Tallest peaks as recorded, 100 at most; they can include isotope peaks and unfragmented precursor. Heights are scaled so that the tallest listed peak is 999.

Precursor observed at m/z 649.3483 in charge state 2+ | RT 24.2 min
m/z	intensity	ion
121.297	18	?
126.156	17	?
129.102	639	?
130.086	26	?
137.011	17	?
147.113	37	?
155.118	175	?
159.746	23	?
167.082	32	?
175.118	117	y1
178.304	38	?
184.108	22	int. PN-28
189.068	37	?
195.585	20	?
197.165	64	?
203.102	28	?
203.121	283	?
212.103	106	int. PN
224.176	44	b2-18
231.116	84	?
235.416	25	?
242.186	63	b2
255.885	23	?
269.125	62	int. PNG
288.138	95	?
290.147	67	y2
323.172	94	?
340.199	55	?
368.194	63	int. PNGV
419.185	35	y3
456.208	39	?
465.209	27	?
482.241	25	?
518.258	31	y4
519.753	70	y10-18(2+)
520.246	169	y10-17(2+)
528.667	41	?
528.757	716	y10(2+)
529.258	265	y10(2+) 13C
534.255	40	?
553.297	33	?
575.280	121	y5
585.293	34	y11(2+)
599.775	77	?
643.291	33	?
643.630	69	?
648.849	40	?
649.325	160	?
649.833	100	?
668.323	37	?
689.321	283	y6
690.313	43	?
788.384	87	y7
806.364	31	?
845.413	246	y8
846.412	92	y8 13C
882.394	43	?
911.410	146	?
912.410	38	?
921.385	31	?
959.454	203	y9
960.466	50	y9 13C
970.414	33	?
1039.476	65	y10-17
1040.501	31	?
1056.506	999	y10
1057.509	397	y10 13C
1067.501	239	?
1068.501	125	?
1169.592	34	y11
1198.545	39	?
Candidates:
  KIPNGVNGVEDR, almost certain, 99%
Molecular formula: C54H92N18O19; Calculated monoisotopic mass: 1296.6786 Da; Mass error: +2.6 ppm; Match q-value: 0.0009; Measured neutral mass: 1296.682 Da

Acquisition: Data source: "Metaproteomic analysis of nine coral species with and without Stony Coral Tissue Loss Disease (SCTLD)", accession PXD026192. Recorded for this sample: organism: Pseudodiploria clivosa; material: coral nubbin (tissue with skeleton). Digestion enzyme: trypsin. The mass spectrometer used for acquisition was Orbitrap Fusion Lumos.